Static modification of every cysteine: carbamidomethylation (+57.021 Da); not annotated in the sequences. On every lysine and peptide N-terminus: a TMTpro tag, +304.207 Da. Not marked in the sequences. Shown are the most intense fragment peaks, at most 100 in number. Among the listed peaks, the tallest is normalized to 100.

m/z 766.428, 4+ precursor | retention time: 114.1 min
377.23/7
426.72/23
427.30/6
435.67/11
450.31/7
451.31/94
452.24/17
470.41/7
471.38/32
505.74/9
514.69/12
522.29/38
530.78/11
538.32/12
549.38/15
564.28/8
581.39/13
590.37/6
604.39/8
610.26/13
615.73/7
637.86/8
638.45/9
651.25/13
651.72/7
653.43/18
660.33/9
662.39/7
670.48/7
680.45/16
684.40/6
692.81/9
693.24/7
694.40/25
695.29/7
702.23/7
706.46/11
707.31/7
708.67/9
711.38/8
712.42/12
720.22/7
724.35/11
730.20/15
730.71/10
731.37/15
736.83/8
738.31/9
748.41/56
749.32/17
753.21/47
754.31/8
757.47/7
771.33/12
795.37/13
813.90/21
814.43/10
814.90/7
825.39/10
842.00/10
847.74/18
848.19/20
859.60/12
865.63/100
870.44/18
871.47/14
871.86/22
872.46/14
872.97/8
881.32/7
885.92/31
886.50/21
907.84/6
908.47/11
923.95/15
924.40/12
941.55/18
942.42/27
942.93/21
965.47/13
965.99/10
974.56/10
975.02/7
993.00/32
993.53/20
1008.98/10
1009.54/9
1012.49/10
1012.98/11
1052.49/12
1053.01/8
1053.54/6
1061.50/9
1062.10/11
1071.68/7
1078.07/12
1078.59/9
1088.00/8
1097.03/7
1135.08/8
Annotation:
y1+: 451.31
y2+: 522.29
y4+: 680.45
y5+: 795.37
y6+: 908.47
y8+: 1078.59
y9++: 590.37
y16++: 974.56
y19++: 1097.03
b3+: 670.48
b4+: 771.33
b5+: 870.44
b6+: 941.55
b6++: 471.38
b14++: 885.92
b16++: 993.00
b18++: 1078.07
y4-H2O+: 662.39
y18++ or y8-NH3+: 1061.50
First choice: FFATVASSDADLQLLTGLLDGTAK (prob. 99%)
Mods: only the fixed ones
Molecular formula: C126[13C]14H226N28[15N]4O43
Calculated monoisotopic mass: 3061.6833 Da
Matched intensity: 26%
Order not fixed by the main ion series: F1-A3, D9-L14, G17-L18, G21-T22

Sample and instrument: Organism of origin: Streptomyces formicae. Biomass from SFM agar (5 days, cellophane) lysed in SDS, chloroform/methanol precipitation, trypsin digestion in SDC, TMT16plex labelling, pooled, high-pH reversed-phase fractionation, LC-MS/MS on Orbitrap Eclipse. Recorded for this sample: material: whole-cell biomass; medium: SFM agar; time: 5 days growth. Proteins were digested with trypsin. Spectra from Orbitrap Eclipse, fragmentation method CID. MS2 resolution: low (0.5 m/z tolerance).